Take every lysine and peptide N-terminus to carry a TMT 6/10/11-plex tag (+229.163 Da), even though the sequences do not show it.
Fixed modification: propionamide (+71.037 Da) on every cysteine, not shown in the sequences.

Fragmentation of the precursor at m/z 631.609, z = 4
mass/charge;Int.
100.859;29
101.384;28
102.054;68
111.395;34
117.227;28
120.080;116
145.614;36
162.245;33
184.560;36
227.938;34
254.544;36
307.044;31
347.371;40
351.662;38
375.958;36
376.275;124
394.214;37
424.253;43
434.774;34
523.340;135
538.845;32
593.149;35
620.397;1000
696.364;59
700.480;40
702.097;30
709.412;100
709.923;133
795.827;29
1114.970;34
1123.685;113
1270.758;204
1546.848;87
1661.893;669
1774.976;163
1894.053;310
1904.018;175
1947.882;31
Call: KIPNPDFFEDLEPFK
Confidence: firm, 99%
PTMs: only the fixed ones; Chemical formula: C112[13C]12H186N21[15N]3O31; Theoretical neutral mass: 2522.4029 Da; Intensity explained: 70%; Bonds covered: 9 of 14; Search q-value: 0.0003; Source protein: Calnexin (Canx, P35564); Taxon: Mus musculus
Peak labels:
imm(E) 102.05
imm(F) 120.08
y1 376.28
y2 523.34
y3 620.40
b8(2+) 709.41
b6 1123.69
b7 1270.76
b9 1546.85
b10 1661.89
b11 1774.98
b12 1904.02

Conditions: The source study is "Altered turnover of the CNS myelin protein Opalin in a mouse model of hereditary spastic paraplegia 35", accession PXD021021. Taxonomy: Mus musculus. Experimental condition: material: brain myelin; mixed conditions: wild type and FA2H knockout at 6, 13 and 17 months. Proteolysis: trypsin. MS instrument: LTQ Orbitrap Velos. Fragment m/z values are singly charged equivalents where a charge could be assigned, and as recorded otherwise.